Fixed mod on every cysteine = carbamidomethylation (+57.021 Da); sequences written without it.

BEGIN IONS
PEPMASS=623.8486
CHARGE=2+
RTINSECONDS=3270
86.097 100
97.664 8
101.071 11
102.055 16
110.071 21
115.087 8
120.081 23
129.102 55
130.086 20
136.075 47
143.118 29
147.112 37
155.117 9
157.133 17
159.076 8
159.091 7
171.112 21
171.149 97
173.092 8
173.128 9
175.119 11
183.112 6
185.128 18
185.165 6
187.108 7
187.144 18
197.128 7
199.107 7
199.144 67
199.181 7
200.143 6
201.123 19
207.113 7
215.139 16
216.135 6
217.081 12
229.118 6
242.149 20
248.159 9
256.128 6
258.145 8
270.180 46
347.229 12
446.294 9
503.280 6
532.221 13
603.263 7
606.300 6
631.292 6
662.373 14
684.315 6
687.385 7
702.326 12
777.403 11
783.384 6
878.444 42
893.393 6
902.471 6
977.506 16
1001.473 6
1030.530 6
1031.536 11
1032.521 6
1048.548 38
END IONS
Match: VVAVTDTDVVTK
Est. probability: 99%
PTMs: none | Molecular formula: C54H95N13O20 | Precursor mass error: +0.8 ppm | Matched intensity: 43% | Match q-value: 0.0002 | Measured neutral mass: 1245.683 Da
Fragment ions: y1-H2O at 129.102, y1-NH3 at 130.086, y1 at 147.112, a2 at 171.149, b2 at 199.144, y2 at 248.159, b3 at 270.180, y3 at 347.229, y4 at 446.294, y6 at 662.373, y7 at 777.403, b8-H2O at 783.384, y8 at 878.444, y9 at 977.506, y10-H2O at 1030.530, y10 at 1048.548

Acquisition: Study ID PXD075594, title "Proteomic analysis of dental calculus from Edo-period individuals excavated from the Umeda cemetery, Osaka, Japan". Sample details: organism: Homo sapiens; material: dental calculus (archaeological). Peptides were generated by digestion with trypsin. Instrument: Q Exactive Plus; fragmentation: HCD.